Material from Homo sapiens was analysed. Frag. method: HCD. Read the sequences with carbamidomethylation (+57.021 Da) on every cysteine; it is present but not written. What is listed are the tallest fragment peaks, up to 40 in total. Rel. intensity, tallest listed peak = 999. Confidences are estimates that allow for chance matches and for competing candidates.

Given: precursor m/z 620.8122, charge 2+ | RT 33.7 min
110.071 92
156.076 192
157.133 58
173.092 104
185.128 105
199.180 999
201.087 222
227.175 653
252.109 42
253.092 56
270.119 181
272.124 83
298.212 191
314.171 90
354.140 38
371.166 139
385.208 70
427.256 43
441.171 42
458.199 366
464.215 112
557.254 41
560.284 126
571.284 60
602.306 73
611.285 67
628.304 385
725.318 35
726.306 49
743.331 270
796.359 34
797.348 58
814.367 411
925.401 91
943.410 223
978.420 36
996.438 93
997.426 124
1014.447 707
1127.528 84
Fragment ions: y1 156.076 | y2 270.119 | y3 371.166 | y4 458.199 | y5 571.284 | y6 628.304 | y7 743.331 | y8 814.367 | y9 943.410 | y10 1014.447 | y11 1127.528 | b2 227.175 | b3 298.212 | b4 427.256 | y2-H2O 252.109 | y2-NH3 253.092 | y3-NH3 354.140 | y4-NH3 441.171 | y7-H2O 725.318 | y7-NH3 726.306 | y8-H2O 796.359 | y8-NH3 797.348 | y9-H2O 925.401 | y10-H2O 996.438 | y10-NH3 997.426 | a2 199.180 | internal-LA-CO 157.133 | internal-AE-CO 173.092 | internal-LA 185.128 | internal-AE 201.087 | internal-AEA 272.124 | internal-LAE 314.171 | internal-LAEA 385.208 | immonium H 110.071
Match: ILAEADGLSTNH, secure, 99%
Monoisotopic mass: 1239.6095 Da; Precursor error: +0.3 ppm; Share of listed intensity explained: 93%; Protein match: N-acetyl-D-glucosamine kinase (NAGK, Q9UJ70); Stretches of unproven order: none